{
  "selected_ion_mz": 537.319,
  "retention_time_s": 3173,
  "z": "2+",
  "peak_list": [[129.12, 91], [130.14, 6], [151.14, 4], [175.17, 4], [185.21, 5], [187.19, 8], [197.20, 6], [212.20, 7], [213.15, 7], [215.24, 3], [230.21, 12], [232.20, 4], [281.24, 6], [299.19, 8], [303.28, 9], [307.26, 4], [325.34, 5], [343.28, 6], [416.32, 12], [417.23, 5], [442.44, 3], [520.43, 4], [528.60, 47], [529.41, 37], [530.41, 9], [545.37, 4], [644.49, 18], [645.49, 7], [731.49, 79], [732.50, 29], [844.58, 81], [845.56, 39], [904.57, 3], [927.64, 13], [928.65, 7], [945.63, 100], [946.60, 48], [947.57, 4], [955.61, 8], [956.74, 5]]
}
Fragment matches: y1 at 175.17; y2 at 232.20; y3 at 303.28; y4 at 416.32; y5 at 529.41; y6 at 644.49; y7 at 731.49; y8 at 844.58; y9 at 945.63; b2 at 230.21; b3 at 343.28; b5 at 545.37; y2-NH3 at 215.24; y9-H2O at 927.64; b2-H2O at 212.20; b3-H2O at 325.34; parent-H2O++ at 528.60; y4 isotope at 417.23; y5 isotope at 530.41; y6 isotope at 645.49; y7 isotope at 732.50; y8 isotope at 845.56; y9 isotope at 946.60
Possible peptides: {"KTISDIIAGR": "99%"}
Modifications: none
Chemical formula: C46H84N14O15
Intensity explained: 76%
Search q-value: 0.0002
Observed mass: 1072.623 Da
Stretches of unproven order: none

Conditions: Protein digestion was performed with trypsin. Instrument: Orbitrap Fusion, HCD. The fragment scans are low resolution (about ±0.5 m/z).